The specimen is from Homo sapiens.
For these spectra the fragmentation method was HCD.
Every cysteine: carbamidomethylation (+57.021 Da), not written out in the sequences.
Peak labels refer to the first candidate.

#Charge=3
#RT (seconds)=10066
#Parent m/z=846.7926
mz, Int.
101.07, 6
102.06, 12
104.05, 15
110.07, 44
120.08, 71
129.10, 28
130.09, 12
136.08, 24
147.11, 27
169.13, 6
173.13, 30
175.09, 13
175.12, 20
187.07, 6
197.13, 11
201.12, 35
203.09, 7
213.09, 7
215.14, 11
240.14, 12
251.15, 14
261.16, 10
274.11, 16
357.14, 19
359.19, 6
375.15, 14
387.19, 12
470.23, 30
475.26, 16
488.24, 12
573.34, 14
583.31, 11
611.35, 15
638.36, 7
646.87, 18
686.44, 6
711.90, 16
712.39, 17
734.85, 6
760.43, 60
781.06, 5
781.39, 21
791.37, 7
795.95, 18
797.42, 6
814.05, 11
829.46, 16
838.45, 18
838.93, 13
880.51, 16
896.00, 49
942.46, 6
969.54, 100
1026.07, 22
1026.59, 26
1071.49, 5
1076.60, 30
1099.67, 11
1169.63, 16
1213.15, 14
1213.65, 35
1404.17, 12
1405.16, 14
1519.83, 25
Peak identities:
102.06,imm E
110.07,imm H
120.08,imm F
173.13,a2
187.07,int. GE
197.13,int. TI-H2O
201.12,b2
215.14,int. TI
240.14,b3-H2O
261.16,int. IF
274.11,int. SGE
359.19,a4
375.15,int. SGET
387.19,b4
470.23,b5-H2O
488.24,b5
573.34,y5
583.31,b6-H2O
711.90,y14^2+
760.43,y15^2+
795.95,y16^2+
829.46,b8-H2O
896.00,y18^2+
969.54,y19^2+
1026.07,y20^2+
1076.60,y21^2+
1169.63,y23^2+
1213.15,y24^2+
1213.65,y24^2+ M+1
1519.83,y15
Top hit: ISGETIFVTAPHEATAGIIGVNRKG - 90%
PTMs: none
Formula: C112H184N32O35
Matched intensity: 63%
Backbone bonds with an ion: 10 of 24
Taxon: Homo sapiens
Residues the ladder does not order: G3-E4, V8-T9, H12-G20, V21-G25